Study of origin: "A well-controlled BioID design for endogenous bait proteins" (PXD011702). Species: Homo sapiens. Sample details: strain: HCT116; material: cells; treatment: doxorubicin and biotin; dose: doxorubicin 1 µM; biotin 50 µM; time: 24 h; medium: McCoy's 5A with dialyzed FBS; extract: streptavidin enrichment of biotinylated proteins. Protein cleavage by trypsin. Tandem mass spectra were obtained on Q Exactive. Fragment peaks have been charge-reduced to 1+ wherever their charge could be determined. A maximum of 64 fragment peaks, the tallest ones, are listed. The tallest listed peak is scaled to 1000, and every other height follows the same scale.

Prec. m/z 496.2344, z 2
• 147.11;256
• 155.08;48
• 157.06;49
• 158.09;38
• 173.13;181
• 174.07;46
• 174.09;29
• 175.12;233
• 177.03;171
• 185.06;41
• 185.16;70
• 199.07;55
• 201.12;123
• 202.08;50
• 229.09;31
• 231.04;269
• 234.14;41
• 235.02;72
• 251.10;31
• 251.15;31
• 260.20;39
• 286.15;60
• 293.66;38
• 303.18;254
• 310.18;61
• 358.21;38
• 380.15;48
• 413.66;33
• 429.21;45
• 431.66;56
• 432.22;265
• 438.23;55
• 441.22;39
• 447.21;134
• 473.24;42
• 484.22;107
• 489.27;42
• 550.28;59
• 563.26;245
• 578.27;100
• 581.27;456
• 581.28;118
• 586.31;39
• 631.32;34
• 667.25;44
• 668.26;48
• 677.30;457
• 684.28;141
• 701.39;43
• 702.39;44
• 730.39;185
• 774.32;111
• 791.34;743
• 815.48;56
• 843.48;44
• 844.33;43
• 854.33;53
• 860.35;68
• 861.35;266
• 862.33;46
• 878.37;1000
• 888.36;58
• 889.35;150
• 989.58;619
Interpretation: LSNNMEQR
Confidence: high, 99%
Chemical formula: C38H66N14O15S
Mass error: -1.0 ppm
Intensity explained: 49%
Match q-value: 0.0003
Protein match: YEATS domain-containing protein 2 (YEATS2, Q9ULM3)
Position in protein: 165-172
Protein's organism: Homo sapiens
Residues the ladder does not order: none
Fragment matches: 175.12 y1, 303.18 y2, 432.22 y3, 563.26 y4, 677.30 y5, 791.34 y6, 878.37 y7, 201.12 b2, 429.21 b4, 158.09 y1-17, 286.15 y2-17, 774.32 y6-17, 860.35 y7-18, 861.35 y7-17, 173.13 a2, 174.09 int. SN-28, 202.08 int. SN, 229.09 int. NN